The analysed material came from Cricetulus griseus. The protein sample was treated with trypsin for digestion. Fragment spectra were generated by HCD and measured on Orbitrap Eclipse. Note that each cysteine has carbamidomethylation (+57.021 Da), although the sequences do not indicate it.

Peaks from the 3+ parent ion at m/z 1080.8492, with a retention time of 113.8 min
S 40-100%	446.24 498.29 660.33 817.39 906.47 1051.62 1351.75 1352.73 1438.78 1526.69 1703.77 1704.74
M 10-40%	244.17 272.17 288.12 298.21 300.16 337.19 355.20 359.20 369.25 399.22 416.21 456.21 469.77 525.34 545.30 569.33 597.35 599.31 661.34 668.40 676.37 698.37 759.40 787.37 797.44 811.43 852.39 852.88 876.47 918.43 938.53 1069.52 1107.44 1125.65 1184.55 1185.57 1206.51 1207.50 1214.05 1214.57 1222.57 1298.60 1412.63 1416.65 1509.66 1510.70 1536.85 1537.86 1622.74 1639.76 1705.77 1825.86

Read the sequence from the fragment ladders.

The neutral mass of the precursor (m/z 1080.8492, 3+) is 3239.526 Da.

y ladder from the C-terminus, baseline water + proton = 19.018:
y2 272.17: +253.15 = a gap (could be P + R, in either order)
y3 359.20: +87.03 = S
y4 446.24: +87.04 = S
y5 545.30: +99.06 = V
y6 660.33: +115.03 = D
y7 759.40: +99.07 = V
y8 906.47: +147.07 = F
y9 1069.52: +163.05 = Y
y10 1184.55: +115.03 = D
y11 1298.60: +114.05 = N
y12 1412.63: +114.03 = N
y13 1526.69: +114.06 = N
y14 1639.76: +113.07 = L/I
y16 1825.86: +186.10 = a gap (could be S + V, in either order)
Gap between the last y ion and the whole peptide (MH+): 1414.67 = an open gap

Stepping through the b ions from the N-terminus, beginning from a proton (1.007):
b 298.21: +297.20 = an open gap
b 369.25: +71.04 = A
b 498.29: +129.04 = E
b 597.35: +99.06 = V
b 668.40: +71.05 = A
b 797.44: +129.04 = E

Joining the ladders at b 797.44 and y 1825.86: 618.24 = an open gap

Result: <297.20>AEVAE<618.24><186.10>LNNNDYFVDVSS<253.15>, incomplete where a mass is shown. L stands for leucine or isoleucine, which have the same mass.

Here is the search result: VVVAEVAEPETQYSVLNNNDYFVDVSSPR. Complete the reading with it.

The gap of 297.20 is VVV, calculated 297.205.
The gap of 618.24 is PETQY, calculated 618.265.
The gap of 186.10 is SV, calculated 186.100.
The gap of 253.15 is PR, calculated 253.154.
The whole peptide comes to 3239.562 Da, against 3239.526 measured.

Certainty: probable
Fragment annotation: 1526.69 y13; 446.24 y4; 498.29 b5; 660.33 y6; 906.47 y8; 1639.76 y14; 1412.63 y12; 797.44 b8; 597.35 b6; 759.40 y7; 272.17 y2; 1069.52 y9; 399.22 internal VVAE; 668.40 b7; 1298.60 y11; 545.30 y5; 359.20 y3; 300.16 internal VAE; 298.21 b3; 1184.55 y10; 876.47 b9-H2O; 1222.57 y21++; 1509.66 y13-NH3; 456.21 internal PETQ; 1214.05 y21-NH3++; 1825.86 y16; 369.25 b4; 1622.74 y14-NH3